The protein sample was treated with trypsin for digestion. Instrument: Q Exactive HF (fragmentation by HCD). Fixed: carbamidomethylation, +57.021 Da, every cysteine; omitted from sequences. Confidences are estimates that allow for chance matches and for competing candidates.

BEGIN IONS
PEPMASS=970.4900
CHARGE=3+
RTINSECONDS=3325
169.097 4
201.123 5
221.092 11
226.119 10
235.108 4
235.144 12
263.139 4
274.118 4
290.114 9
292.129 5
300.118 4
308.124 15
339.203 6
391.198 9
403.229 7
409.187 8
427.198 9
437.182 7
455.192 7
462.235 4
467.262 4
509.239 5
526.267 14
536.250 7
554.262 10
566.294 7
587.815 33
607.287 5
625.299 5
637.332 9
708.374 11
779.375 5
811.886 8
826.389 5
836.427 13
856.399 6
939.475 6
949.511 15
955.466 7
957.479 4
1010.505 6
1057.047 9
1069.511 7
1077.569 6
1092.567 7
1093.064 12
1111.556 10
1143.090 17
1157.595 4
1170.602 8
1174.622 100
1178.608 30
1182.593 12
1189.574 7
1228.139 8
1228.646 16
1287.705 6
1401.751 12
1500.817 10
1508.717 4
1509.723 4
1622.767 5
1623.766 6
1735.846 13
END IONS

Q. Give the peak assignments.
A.
- y2-17, 201.123
- b2, 221.092
- PQ internal, 226.119
- SF internal, 235.108
- GSF-18 internal, 274.118
- b3-18, 290.114
- GSF internal, 292.129
- b3, 308.124
- IPQ internal, 339.203
- GSFV internal, 391.198
- y4, 403.229
- a4, 427.198
- b4-18, 437.182
- b4, 455.192
- PQLQ internal, 467.262
- a5, 526.267
- b5-18, 536.250
- b5, 554.262
- y5, 566.294
- y11^2, 587.815
- b6-18, 607.287
- b6, 625.299
- y6, 637.332
- y7, 708.374
- b8-18, 779.375
- b16^2, 811.886
- y8, 836.427
- y9, 949.511
- y20^2, 1057.047
- y10, 1077.569
- y21^2, 1092.567
- y21^2 M+1, 1093.064
- y22^2, 1143.090
- y11-17, 1157.595
- y11, 1174.622
- y23^2, 1178.608
- y24^2, 1228.139
- y24^2 M+1, 1228.646
- y12, 1287.705
- y13, 1401.751
- y14, 1500.817
- b15, 1508.717
- b15 M+1, 1509.723
- b16, 1622.767
- b16 M+1, 1623.766
- b17, 1735.846

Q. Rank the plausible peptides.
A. YGSFVATASMSGHIVNIPQLQAAYNAAK
Match confidence: secure, 99%
Competing matches: none